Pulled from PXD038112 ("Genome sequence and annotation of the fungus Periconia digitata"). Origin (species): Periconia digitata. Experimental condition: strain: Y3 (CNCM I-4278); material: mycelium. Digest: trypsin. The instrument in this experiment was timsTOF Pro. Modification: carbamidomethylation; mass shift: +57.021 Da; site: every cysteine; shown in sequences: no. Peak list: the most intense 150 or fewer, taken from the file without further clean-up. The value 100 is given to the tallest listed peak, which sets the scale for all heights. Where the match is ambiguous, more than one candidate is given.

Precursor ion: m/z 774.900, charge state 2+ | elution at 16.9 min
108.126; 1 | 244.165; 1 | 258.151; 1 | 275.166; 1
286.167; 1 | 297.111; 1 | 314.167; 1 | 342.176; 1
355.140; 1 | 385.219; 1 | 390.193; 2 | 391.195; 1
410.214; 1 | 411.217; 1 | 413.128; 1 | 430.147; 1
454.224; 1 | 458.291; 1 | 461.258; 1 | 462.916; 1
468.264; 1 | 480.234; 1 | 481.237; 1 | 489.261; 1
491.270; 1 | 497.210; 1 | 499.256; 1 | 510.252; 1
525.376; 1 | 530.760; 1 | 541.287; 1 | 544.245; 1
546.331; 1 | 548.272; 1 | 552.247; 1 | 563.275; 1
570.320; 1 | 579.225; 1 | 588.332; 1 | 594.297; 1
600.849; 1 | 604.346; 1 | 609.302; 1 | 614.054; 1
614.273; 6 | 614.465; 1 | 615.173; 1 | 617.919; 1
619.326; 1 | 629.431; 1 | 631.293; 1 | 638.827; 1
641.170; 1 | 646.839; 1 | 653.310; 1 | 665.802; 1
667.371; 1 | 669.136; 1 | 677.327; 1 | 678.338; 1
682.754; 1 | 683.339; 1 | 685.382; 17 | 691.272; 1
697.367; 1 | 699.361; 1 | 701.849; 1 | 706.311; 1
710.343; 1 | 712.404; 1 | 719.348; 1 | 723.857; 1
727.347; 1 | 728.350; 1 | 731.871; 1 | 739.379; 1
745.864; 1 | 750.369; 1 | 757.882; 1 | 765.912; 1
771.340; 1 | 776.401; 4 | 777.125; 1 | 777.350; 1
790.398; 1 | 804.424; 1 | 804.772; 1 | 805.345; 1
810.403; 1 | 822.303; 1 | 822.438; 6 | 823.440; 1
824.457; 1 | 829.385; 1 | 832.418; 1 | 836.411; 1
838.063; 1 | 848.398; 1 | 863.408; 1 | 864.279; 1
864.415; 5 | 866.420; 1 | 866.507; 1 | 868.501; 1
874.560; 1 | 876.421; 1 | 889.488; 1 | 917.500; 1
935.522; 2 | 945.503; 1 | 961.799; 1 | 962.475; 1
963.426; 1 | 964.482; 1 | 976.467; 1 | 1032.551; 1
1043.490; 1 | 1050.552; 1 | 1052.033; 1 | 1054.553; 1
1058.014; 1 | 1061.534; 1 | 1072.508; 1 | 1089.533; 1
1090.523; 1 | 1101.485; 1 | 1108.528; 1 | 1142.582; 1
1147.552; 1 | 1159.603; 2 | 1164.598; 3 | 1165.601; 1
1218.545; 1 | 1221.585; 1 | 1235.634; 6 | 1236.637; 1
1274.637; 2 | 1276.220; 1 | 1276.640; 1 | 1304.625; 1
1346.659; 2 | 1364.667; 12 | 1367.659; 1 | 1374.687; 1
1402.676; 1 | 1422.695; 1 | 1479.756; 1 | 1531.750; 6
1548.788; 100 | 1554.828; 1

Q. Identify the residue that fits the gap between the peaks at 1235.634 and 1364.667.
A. The gap is 129.033, which matches glutamate (E), residue mass 129.043.

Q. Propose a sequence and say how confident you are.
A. AIEANDIHPVVDQK
Match confidence: 0.99

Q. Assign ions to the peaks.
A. 1548.788 -> prec, 685.382 -> y6, 1364.667 -> y12, 822.438 -> y7, 1235.634 -> y11, 614.273 -> b6, 864.415 -> b8, 1164.598 -> y10, 935.522 -> y8, 1274.637 -> b12, 1159.603 -> b11, 1346.659 -> y12-H2O, 390.193 -> y3, 1050.552 -> y9, 1165.601 -> y10 iso1, 823.440 -> y7 iso1, 314.167 -> b3, 804.424 -> y7-H2O, 1236.637 -> y11 iso1, 739.379 -> y13++, 489.261 -> y4, 727.347 -> b7, 275.166 -> y2, 588.332 -> y5, 701.849 -> b13++, 699.361 -> a7, 728.350 -> b7 iso1, 667.371 -> y6-H2O, 570.320 -> y5-H2O, 1032.551 -> y9-H2O, 1402.676 -> b13, 468.264 -> y8++, 1142.582 -> b11-NH3, 1147.552 -> y10-NH3, 917.500 -> y8-H2O, 1374.687 -> a13, 391.195 -> y3 iso1

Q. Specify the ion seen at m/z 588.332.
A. The peak at m/z 588.332 is assigned to y5, which represents the last 5 residues (VVDQK), charge 1+.

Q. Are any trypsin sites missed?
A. Missed sites: 0.

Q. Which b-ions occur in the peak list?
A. b3, b6, b7, b8, b11, b12 and b13.